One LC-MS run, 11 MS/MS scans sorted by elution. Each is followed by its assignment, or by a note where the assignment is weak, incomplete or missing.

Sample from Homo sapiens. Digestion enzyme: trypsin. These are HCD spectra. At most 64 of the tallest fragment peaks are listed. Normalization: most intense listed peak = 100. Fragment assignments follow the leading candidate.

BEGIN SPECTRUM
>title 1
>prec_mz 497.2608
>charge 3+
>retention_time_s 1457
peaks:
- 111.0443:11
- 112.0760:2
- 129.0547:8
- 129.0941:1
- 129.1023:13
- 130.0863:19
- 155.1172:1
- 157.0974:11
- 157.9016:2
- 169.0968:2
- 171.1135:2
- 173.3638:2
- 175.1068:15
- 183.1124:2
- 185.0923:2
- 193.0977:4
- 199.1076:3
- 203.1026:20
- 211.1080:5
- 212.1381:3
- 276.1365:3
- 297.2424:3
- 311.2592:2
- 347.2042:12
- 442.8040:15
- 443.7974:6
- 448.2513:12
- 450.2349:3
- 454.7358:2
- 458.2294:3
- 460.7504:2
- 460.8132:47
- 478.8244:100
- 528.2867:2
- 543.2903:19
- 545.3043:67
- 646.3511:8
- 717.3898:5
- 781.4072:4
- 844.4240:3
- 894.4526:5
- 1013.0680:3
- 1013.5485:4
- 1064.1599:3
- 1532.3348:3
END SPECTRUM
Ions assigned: 347.2042 y3 +TAR | 448.2513 y4 +T | 545.3043 y5 +P | 646.3511 y6 +T | 717.3898 y7 +A | 203.1026 b2 +TT | 844.4240 b8 | 185.0923 b2-H2O | 175.1068 a2
Peptide: TTM(ox)KPPTATPTTAR
Posterior probability: 90%
Elemental formula: C62H108N18O22S; Matched intensity: 31%; Backbone bonds with an ion: 6 of 13

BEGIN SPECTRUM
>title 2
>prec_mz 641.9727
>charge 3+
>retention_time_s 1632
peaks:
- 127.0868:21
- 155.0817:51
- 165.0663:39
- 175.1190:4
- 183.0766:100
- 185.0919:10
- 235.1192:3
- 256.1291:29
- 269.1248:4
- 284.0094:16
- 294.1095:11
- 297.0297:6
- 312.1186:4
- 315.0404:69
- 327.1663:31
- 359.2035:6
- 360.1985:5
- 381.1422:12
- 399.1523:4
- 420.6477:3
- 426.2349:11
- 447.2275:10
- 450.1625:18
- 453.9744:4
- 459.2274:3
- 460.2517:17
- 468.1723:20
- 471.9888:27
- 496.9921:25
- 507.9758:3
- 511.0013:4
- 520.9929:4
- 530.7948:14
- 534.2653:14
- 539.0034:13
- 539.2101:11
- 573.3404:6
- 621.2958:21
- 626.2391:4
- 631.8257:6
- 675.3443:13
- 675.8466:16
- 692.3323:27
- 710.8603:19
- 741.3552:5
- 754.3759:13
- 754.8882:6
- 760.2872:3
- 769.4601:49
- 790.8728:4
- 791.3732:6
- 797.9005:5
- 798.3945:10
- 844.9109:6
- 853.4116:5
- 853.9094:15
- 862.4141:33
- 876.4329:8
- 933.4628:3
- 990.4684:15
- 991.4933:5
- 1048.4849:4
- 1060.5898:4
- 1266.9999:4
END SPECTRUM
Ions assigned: 175.1190 y1 +R | 359.2035 y3 +PS | 460.2517 y4 +T | 573.3404 y5 +I | 769.4601 y7 +PV | 1060.5898 y10 +GPH | 530.7948 y10++ | 631.8257 y12++ +SD | 675.3443 y13++ +S | 710.8603 y14++ +A | 754.3759 y15++ +S | 797.9005 y16++ +S | 862.4141 y17++ +E | 853.4116 y17-H2O++ | 853.9094 y17-NH3++ | 183.0766 b2-H2O | 312.1186 b3-H2O | 399.1523 b4-H2O | 675.8466 y13++ 13C
Peptide: (ac)-ASESSASSDGPHPVITPSR
Posterior probability: 99%
Elemental formula: C79H126N24O32; Matched intensity: 35%; Backbone bonds with an ion: 12 of 18

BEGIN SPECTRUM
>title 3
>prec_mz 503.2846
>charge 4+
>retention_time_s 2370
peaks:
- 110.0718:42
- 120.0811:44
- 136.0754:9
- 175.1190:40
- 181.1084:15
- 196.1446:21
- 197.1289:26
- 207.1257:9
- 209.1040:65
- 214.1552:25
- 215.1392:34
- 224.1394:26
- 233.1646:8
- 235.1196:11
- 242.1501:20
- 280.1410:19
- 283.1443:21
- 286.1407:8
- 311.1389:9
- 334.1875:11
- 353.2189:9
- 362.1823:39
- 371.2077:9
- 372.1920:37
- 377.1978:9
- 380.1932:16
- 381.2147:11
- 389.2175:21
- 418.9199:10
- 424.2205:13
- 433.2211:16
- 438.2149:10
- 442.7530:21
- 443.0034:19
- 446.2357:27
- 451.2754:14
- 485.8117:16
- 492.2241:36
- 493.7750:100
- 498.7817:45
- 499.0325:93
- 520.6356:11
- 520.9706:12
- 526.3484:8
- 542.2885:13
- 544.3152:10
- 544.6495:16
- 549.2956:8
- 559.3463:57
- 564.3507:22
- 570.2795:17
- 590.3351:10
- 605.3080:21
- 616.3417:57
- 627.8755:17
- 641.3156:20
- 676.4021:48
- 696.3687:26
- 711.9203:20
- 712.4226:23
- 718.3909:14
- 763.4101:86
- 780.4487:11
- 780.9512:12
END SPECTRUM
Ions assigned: 175.1190 y1 +R | 485.8117 y8++ | 559.3463 y9++ +F | 627.8755 y10++ +H | 418.9199 y10+++ | 676.4021 y11++ +P | 451.2754 y11+++ | 711.9203 y12++ +A | 780.4487 y13++ +H | 520.6356 y13+++ | 544.3152 y14+++ +A | 442.7530 y15++++ +H | 380.1932 b3 +ELH | 526.3484 y4-NH3 | 362.1823 b3-H2O | 433.2211 b4-H2O | 570.2795 b5-H2O | 641.3156 b6-H2O | 438.2149 b8-H2O++ | 215.1392 a2 | 498.7817 precursor-H2O++++ | 499.0325 precursor-NH3++++ | 181.1084 int. HA-CO | 207.1257 int. PH-CO | 209.1040 int. HA | 235.1196 int. PH | 280.1410 int. AHA | 110.0718 imm(H) | 120.0811 imm(F) | 443.0034 y15++++ 13C | 520.9706 y13+++ 13C | 544.6495 y14+++ 13C | 712.4226 y12++ 13C | 780.9512 y13++ 13C
Peptide: ELHAHAPHFQVSLLRVR
Posterior probability: 99%
Elemental formula: C91H144N30O22; Matched intensity: 55%; Backbone bonds with an ion: 9 of 16

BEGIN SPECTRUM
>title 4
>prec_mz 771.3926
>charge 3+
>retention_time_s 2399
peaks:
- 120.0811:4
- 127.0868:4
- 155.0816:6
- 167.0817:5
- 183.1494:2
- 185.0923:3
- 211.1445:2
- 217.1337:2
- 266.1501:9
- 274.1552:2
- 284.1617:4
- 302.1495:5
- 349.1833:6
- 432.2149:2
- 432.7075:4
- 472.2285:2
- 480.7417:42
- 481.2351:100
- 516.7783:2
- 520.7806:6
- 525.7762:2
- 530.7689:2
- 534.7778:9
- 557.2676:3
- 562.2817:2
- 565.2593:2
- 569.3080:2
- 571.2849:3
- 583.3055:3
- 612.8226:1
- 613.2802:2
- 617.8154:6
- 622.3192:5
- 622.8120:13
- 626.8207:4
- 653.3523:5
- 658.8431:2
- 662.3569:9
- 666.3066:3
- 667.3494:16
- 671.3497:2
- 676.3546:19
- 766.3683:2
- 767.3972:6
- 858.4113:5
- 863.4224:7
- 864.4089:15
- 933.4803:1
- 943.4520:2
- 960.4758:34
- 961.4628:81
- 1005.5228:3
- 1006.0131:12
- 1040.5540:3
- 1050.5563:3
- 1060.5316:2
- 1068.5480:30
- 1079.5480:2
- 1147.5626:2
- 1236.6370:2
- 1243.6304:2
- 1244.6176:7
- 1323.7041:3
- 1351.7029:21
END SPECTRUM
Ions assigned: 349.1833 y3 +SSR | 565.2593 y5 +TN(deam) | 666.3066 y6 +T | 864.4089 y8 +PT | 432.7075 y8++ | 961.4628 y9 +P | 481.2351 y9++ | 1060.5316 y10 +V | 530.7689 y10++ | 1147.5626 y11 +S | 1244.6176 y12 +P | 622.8120 y12++ | 1006.0131 y19++ | 1079.5480 y20++ +F | 155.0816 b2 +GP | 302.1495 b3 +F | 858.4113 b8 | 1068.5480 b10 +PL | 534.7778 b10++ | 583.3055 b11++ +P | 626.8207 b12++ +S | 1351.7029 b13 +V | 676.3546 b13++ | 943.4520 y9-H2O | 472.2285 y9-H2O++ | 525.7762 b10-H2O++ | 617.8154 b12-H2O++ | 667.3494 b13-H2O++ | 127.0868 a2 | 274.1552 a3 | 1040.5540 a10 | 1323.7041 a13 | 167.0817 int. PS-H2O | 183.1494 int. PL-CO | 185.0923 int. PS | 211.1445 int. PL | 266.1501 int. PSV-H2O | 284.1617 int. PSV | 557.2676 int. PTSRD | 613.2802 int. PPTTTN(deam) | 120.0811 imm(F)
Peptide: GPFPTSRDPLPSVPPTTTN(deam)SSR
Posterior probability: 99%
Elemental formula: C100H158N28O35; Matched intensity: 75%; Backbone bonds with an ion: 11 of 21

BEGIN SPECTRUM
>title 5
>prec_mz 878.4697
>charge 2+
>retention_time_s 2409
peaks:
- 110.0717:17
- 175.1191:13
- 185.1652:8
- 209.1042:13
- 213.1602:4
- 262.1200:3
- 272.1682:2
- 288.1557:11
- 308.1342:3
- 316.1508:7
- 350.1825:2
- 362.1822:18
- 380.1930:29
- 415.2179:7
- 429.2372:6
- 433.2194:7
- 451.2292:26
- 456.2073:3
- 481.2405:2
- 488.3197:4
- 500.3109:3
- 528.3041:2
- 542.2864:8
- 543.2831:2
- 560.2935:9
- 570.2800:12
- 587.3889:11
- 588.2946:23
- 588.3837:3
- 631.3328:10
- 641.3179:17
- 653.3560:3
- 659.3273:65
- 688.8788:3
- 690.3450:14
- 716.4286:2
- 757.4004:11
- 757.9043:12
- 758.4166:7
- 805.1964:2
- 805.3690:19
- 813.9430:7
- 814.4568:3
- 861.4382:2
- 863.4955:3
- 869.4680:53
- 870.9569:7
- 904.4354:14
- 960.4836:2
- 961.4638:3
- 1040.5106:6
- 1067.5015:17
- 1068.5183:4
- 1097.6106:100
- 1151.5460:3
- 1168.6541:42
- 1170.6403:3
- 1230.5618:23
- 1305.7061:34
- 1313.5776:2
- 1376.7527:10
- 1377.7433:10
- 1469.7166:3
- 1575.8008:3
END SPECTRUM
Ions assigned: 175.1191 y1 +R | 488.3197 y4 +SLL | 587.3889 y5 +V | 716.4286 y6 +Q(deam) | 863.4955 y7 +F | 1097.6106 y9 +PH | 1168.6541 y10 +A | 1305.7061 y11 +H | 653.3560 y11++ | 1376.7527 y12 +A | 688.8788 y12++ | 757.4004 y13++ +H | 813.9430 y14++ +L | 380.1930 b3 +ELH | 451.2292 b4 +A | 588.2946 b5 +H | 659.3273 b6 +A | 1040.5106 b9 +PHF | 362.1822 b3-H2O | 433.2194 b4-H2O | 570.2800 b5-H2O | 641.3179 b6-H2O | 1151.5460 b10-H2O | 560.2935 a5 | 631.3328 a6 | 869.4680 precursor-H2O++ | 209.1042 int. HA | 316.1508 int. Q(deam)VS | 429.2372 int. Q(deam)VSL | 110.0717 imm(H) | 757.9043 y13++ 13C
Peptide: ELHAHAPHFQ(deam)VSLLR
Posterior probability: 99%
Elemental formula: C80H122N24O21; Matched intensity: 74%; Backbone bonds with an ion: 11 of 14

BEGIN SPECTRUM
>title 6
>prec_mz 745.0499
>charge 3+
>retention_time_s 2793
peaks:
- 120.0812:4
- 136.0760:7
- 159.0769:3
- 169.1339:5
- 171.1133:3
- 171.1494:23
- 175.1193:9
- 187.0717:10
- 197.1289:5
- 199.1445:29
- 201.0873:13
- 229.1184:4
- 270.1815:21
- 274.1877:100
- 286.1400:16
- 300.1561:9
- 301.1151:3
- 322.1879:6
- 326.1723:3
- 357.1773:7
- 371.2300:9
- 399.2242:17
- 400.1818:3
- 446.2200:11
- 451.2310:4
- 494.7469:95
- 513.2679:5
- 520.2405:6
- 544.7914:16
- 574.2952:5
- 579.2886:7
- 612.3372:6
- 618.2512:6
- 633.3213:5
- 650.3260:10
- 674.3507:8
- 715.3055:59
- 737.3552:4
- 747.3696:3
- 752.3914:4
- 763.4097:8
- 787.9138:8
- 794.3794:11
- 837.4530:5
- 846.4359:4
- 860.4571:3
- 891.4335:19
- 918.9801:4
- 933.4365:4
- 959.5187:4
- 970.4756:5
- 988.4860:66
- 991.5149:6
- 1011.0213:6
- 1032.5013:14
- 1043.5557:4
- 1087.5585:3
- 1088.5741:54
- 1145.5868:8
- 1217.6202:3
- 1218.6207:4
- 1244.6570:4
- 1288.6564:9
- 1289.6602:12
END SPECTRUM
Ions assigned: 175.1193 y1 +R | 274.1877 y2 +V | 574.2952 y5 +GQD | 737.3552 y6 +Y | 794.3794 y7 +G | 891.4335 y8 +P | 446.2200 y8++ | 988.4860 y9 +P | 494.7469 y9++ | 1087.5585 y10 +V | 187.0717 b2 +GE | 286.1400 b3 +V | 357.1773 b4 +A | 520.2405 b5 +Y | 633.3213 b6 +I | 933.4365 b9 +DGQ | 1032.5013 b10 +V | 1145.5868 b11 +L | 1244.6570 b12 +V | 970.4756 y9-H2O | 159.0769 a2 | 169.1339 int. VP-CO | 171.1133 int. VA | 197.1289 int. VP | 229.1184 int. EV | 300.1561 int. EVA | 301.1151 int. DGQ | 400.1818 int. DGQV | 618.2512 int. PGYGQD | 136.0760 imm(Y)
Peptide: GEVAYIDGQVLVPPGYGQDVR picked at isotope +1
Posterior probability: 90%
Elemental formula: C100H154N26O32; Matched intensity: 54%; Backbone bonds with an ion: 15 of 20

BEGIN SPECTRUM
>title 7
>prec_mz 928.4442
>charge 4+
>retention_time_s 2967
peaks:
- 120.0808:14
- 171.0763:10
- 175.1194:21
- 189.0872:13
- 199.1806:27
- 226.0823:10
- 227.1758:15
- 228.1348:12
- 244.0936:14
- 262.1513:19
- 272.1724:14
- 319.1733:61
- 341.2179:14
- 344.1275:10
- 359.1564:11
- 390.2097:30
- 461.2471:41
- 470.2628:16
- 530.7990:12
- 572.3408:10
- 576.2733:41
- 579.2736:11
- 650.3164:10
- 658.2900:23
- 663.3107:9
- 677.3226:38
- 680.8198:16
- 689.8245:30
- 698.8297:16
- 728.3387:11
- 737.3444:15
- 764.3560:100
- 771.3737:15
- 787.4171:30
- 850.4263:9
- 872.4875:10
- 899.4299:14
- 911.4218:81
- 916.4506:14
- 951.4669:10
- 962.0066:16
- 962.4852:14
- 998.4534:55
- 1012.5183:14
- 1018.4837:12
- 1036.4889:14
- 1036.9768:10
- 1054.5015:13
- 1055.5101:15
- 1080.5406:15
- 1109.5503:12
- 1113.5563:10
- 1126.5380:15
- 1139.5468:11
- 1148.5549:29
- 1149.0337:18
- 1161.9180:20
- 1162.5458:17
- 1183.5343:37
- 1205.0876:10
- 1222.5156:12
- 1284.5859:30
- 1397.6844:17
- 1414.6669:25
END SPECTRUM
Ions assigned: 175.1194 y1 +R | 262.1513 y2 +S | 319.1733 y3 +G | 390.2097 y4 +A | 461.2471 y5 +A | 576.2733 y6 +D | 677.3226 y7 +T | 764.3560 y8 +S | 911.4218 y9 +F | 998.4534 y10 +S | 1183.5343 y12 +GQ | 1284.5859 y13 +T | 1148.5549 y22++ | 189.0872 b2 +ST | 1054.5015 b10 | 1414.6669 b14 | 1139.5468 y22-H2O++ | 171.0763 b2-H2O | 359.1564 b4-H2O | 663.3107 b13-H2O++ | 698.8297 b14-H2O++ | 1205.0876 b23-NH3++ | 199.1806 int. LI-CO | 227.1758 int. LI | 228.1348 int. NL | 341.2179 int. NLI | 344.1275 int. PMD | 579.2736 int. PNVHM | 658.2900 int. PMDSNL | 120.0808 imm(F) | 1055.5101 b10 13C
Peptide: STSTPNVHMVSTTAPMDSNLIQLTGQSFSTDAAGSR picked at isotope +1
Posterior probability: 90%
Elemental formula: C153H249N45O58S2; Matched intensity: 64%; Backbone bonds with an ion: 15 of 35

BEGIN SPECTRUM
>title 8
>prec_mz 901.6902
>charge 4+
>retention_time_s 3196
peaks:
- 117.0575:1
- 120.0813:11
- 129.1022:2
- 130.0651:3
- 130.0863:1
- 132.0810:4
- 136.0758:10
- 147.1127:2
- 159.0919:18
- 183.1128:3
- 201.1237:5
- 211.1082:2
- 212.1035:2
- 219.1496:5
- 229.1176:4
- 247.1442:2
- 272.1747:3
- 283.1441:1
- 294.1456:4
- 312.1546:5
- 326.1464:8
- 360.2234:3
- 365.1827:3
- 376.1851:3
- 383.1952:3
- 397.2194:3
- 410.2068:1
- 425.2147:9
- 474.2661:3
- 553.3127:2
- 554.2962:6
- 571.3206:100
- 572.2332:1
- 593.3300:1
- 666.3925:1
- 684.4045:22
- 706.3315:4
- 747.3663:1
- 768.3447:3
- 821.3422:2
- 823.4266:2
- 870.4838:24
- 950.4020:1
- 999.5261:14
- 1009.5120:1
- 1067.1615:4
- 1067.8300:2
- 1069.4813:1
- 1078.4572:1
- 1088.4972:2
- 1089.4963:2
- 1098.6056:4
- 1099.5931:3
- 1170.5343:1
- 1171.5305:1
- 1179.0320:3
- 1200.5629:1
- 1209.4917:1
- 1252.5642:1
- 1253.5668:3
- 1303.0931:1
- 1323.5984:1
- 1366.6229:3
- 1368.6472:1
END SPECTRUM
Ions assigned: 147.1127 y1 +K | 360.2234 y3 +NV | 474.2661 y4 +N | 571.3206 y5 +P | 684.4045 y6 +I | 870.4838 y7 +W | 999.5261 y8 +E | 1253.5668 b21++ | 1303.0931 b22++ +V | 129.1022 y1-H2O | 130.0863 y1-NH3 | 554.2962 y5-NH3 | 1089.4963 b19-H2O++ | 1171.5305 b20-NH3++ | 201.1237 int. EV-CO | 211.1082 int. EV-H2O | 212.1035 int. PN | 219.1496 int. FV-CO | 229.1176 int. EV | 247.1442 int. FV | 326.1464 int. PNN | 376.1851 int. FVE | 410.2068 int. YFV | 425.2147 int. PNNV | 120.0813 imm(F) | 136.0758 imm(Y) | 159.0919 imm(W)
Peptide: (ac)-MSMKEVDEQM(ox)LAIQSKNSSYFVEWIPNNVK
Posterior probability: 40%
Runners-up: (ac)-MSM(ox)KEVDEQMLAIQSKNSSYFVEWIPNNVK - 30%; (ac)-M(ox)SMKEVDEQMLAIQSKNSSYFVEWIPNNVK - 20%
Localization is not certain.

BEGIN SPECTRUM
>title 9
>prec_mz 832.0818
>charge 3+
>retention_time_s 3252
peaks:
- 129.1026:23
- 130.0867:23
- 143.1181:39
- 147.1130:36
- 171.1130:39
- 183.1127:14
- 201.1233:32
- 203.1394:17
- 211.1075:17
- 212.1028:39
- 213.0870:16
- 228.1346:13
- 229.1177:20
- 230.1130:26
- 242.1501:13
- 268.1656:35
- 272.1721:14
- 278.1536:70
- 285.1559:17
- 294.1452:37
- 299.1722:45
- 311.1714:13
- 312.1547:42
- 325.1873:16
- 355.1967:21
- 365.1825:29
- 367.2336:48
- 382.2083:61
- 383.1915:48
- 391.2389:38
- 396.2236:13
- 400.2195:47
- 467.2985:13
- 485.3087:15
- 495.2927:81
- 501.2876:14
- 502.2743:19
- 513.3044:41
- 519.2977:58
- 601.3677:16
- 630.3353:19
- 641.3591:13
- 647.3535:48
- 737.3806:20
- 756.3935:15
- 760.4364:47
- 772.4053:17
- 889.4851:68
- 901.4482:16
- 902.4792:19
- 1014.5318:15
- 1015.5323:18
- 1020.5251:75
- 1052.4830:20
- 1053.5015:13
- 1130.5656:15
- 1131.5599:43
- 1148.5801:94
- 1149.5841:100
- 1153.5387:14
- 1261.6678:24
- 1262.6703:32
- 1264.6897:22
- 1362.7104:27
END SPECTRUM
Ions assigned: 147.1130 y1 +K | 278.1536 y2 +M | 391.2389 y3 +I | 519.2977 y4 +Q | 647.3535 y5 +Q | 760.4364 y6 +L | 889.4851 y7 +E | 1020.5251 y8 +M | 1148.5801 y9 +Q | 1261.6678 y10 +L | 1362.7104 y11 +T | 129.1026 y1-H2O | 130.0867 y1-NH3 | 501.2876 y4-H2O | 502.2743 y4-NH3 | 630.3353 y5-NH3 | 1130.5656 y9-H2O | 1131.5599 y9-NH3 | 737.3806 y12-NH3++ | 299.1722 int. AVQ | 400.2195 int. AVQT | 1149.5841 y9 13C | 1262.6703 y10 13C
Peptide: (ac)-TAGDHPGRAVQTLQMELQQIMK
Posterior probability: 90%
Elemental formula: C105H176N32O34S2; Matched intensity: 49%; Backbone bonds with an ion: 11 of 21

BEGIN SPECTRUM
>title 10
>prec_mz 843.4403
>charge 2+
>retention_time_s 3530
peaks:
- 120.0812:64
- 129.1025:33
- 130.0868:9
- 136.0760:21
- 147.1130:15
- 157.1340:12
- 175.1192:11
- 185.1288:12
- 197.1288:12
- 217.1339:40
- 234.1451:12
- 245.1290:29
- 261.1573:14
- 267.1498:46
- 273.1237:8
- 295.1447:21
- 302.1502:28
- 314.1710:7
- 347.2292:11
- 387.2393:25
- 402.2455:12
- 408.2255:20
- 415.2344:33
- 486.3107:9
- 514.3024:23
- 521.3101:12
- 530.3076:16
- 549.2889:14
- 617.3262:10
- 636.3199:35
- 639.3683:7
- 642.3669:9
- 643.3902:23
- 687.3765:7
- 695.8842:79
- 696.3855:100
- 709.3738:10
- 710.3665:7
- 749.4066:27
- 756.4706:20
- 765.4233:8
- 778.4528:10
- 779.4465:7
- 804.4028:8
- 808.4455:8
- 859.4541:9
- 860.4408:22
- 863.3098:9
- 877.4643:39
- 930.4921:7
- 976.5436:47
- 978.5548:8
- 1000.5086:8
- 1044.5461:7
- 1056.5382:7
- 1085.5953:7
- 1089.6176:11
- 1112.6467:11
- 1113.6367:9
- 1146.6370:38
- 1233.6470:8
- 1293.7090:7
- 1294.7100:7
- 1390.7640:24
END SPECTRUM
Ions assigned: 147.1130 y1 +K | 234.1451 y2 +S | 347.2292 y3 +L | 549.2889 y5 +SD | 636.3199 y6 +S | 749.4066 y7 +L | 877.4643 y8 +Q | 1089.6176 y10 +LV | 1146.6370 y11 +G | 1293.7090 y12 +F | 1390.7640 y13 +P | 695.8842 y13++ | 295.1447 b2 +FF | 709.3738 b6 | 808.4455 b7 +V | 129.1025 y1-H2O | 130.0868 y1-NH3 | 859.4541 y8-H2O | 860.4408 y8-NH3 | 687.3765 y13-NH3++ | 267.1498 a2 | 217.1339 int. FP-CO | 245.1290 int. FP | 302.1502 int. PFG | 415.2344 int. PFGL | 514.3024 int. PFGLV | 642.3669 int. PFGLVQ | 120.0812 imm(F) | 696.3855 y13++ 13C | 1294.7100 y12 13C
Peptide: FFPFGLVQLSSDLSK picked at isotope +1
Posterior probability: 90%
Elemental formula: C81H121N17O22; Matched intensity: 66%; Backbone bonds with an ion: 12 of 14

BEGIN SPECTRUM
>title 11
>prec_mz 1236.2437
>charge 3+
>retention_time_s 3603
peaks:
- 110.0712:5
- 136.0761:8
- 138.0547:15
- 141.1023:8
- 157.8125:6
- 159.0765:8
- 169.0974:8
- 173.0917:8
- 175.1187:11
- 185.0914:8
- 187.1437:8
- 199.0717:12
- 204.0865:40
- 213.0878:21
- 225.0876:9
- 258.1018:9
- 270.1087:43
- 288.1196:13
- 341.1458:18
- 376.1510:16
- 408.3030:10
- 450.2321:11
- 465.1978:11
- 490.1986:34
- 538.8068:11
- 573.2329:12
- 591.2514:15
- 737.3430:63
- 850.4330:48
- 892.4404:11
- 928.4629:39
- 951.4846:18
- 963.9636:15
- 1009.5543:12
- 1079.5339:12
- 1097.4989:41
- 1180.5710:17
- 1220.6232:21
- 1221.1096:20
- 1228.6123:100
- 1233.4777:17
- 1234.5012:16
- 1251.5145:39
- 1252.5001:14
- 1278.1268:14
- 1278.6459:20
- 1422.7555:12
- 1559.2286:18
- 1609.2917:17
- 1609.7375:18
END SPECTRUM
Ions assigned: 175.1187 y1 +R | 450.2321 y4 +TSS | 737.3430 y7 +SAE | 850.4330 y8 +L | 951.4846 y9 +T | 1079.5339 y10 +Q | 1180.5710 y11 +T | 928.4629 y18++ | 963.9636 y19++ +A | 1228.6123 y24++ | 1278.1268 y25++ +V | 1609.2917 y31++ | 288.1196 b3 +ADT | 490.1986 b5 +AM | 591.2514 b6 +T | 1251.5145 b12 | 270.1087 b3-H2O | 341.1458 b4-H2O | 573.2329 b6-H2O | 1233.4777 b12-H2O | 159.0765 a2 | 141.1023 int. PA-CO | 169.0974 int. PA | 173.0917 int. TA | 110.0712 imm(H)
Peptide: ADTAMTTDDTEVPAM(ox)TLAPGHAALETQTLSAETSSR
Posterior probability: 90%
Elemental formula: C151H248N42O62S2; Matched intensity: 60%; Backbone bonds with an ion: 14 of 35